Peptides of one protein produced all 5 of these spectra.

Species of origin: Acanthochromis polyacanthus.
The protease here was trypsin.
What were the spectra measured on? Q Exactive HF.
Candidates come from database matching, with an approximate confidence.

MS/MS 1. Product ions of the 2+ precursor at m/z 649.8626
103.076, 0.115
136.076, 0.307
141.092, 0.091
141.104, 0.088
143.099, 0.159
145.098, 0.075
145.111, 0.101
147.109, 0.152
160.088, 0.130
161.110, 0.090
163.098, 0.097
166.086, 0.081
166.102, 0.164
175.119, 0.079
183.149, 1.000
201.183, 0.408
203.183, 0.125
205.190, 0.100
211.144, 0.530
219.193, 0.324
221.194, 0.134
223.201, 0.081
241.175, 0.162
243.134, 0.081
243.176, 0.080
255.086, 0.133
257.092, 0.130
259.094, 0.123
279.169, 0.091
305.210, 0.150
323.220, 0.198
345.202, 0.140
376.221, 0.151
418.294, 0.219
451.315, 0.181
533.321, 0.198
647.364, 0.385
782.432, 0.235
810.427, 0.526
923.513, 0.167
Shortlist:
  [iTRAQ8plex]-IDNYIPIF (90%)
Ion assignments: 136.08 immonium Y | 166.09 y1 | 279.17 y2 | 305.21 intact tag | 376.22 y3 | 418.29 b1 | 533.32 b2 | 647.36 b3 | 782.43 a4 | 810.43 b4 | 923.51 b5

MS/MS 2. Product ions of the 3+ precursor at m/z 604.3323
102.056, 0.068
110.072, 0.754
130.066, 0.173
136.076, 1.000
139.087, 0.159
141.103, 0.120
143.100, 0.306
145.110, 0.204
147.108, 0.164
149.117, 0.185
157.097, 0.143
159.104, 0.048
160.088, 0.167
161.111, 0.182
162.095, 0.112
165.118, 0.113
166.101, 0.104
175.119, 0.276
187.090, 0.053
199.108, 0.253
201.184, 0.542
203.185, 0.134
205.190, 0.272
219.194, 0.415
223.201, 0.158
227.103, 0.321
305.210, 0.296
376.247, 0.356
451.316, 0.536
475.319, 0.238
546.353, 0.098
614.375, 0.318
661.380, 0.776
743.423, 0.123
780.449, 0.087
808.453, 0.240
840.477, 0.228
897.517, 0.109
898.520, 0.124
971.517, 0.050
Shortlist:
  [iTRAQ8plex]-AVADFYPEYK[iTRAQ8plex] (99%)
Ion assignments: 102.06 immonium E | 136.08 immonium Y | 305.21 intact tag | 376.25 b1 | 451.32 y1 | 475.32 b2 | 546.35 b3 | 614.38 y2 | 661.38 b4 | 743.42 y3 | 780.45 a5 | 808.45 b5 | 840.48 y4 | 971.52 b6

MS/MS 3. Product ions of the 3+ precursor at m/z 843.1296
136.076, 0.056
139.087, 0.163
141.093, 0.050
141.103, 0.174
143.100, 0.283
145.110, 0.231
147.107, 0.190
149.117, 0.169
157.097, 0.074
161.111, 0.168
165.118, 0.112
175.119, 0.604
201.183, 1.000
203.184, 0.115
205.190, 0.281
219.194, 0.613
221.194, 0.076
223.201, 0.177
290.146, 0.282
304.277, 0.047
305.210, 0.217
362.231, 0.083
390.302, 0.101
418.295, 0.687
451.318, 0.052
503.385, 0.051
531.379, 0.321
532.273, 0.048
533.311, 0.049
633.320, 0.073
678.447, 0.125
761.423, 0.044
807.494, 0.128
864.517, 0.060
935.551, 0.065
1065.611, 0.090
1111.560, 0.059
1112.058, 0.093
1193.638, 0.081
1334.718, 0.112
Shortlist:
  [iTRAQ8plex]-LLFEGAGSNPGDK[iTRAQ8plex]TLEDR (90%)
Ion assignments: 175.12 y1 | 290.15 y2 | 305.21 intact tag | 390.30 a1 | 418.30 b1 | 503.39 a2 | 531.38 b2 | 532.27 y4 | 533.31 y6++ | 633.32 y5 | 678.45 b3 | 807.49 b4 | 864.52 b5 | 935.55 b6 | 1065.61 y6 | 1193.64 b9 | 1334.72 y9

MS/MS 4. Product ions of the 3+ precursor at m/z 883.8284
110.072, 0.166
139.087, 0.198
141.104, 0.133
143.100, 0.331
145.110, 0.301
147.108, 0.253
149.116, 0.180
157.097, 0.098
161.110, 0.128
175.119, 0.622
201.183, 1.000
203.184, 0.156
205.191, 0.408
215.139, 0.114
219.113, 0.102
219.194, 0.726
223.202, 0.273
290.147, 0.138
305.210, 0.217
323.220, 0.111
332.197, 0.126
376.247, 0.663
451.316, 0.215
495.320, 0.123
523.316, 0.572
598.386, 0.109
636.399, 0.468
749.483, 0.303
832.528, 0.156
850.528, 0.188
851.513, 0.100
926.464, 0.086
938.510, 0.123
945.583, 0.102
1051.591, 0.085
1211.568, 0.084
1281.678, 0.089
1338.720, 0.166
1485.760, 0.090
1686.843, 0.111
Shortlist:
  [iTRAQ8plex]-AFIITINSFGTELSK[iTRAQ8plex]EDR (99%)
Ion assignments: 175.12 y1 | 215.14 int(IT) | 290.15 y2 | 305.21 intact tag | 376.25 b1 | 495.32 a2 | 523.32 b2 | 636.40 b3 | 749.48 b4 | 832.53 b5-H2O | 850.53 b5 | 938.51 y5 | 945.58 b6-H2O | 1051.59 y6 | 1281.68 y8 | 1338.72 y9 | 1485.76 y10 | 1686.84 y12

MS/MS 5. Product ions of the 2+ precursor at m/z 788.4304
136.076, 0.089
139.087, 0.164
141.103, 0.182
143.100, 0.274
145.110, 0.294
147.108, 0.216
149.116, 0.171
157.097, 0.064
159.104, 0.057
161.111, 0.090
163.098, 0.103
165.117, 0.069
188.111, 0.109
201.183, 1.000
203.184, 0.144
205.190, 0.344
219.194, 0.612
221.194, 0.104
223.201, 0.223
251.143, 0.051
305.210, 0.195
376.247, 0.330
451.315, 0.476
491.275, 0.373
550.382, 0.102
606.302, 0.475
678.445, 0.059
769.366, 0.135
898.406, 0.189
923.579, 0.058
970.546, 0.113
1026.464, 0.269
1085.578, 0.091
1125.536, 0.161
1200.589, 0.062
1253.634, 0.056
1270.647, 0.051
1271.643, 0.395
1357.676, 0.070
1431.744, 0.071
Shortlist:
  [iTRAQ8plex]-ADDYEQVK[iTRAQ8plex] (99%)
Ion assignments: 136.08 immonium Y | 305.21 intact tag | 376.25 b1 | 451.32 y1 | 491.28 b2 | 550.38 y2 | 606.30 b3 | 678.45 y3 | 769.37 b4 | 898.41 b5 | 970.55 y5 | 1026.46 b6 | 1085.58 y6 | 1125.54 b7 | 1200.59 y7

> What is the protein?
V-type proton ATPase subunit (A0A3Q1HQQ1).

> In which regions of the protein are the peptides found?
AFIITINSFGTELSKEDR (219-236), ADDYEQVK (257-264), AVADFYPEYK (265-274), LLFEGAGSNPGDKTLEDR (275-292), IDNYIPIF (343-350).

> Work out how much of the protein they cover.
The sequence coverage is 62 of 350 residues, equal to 18%.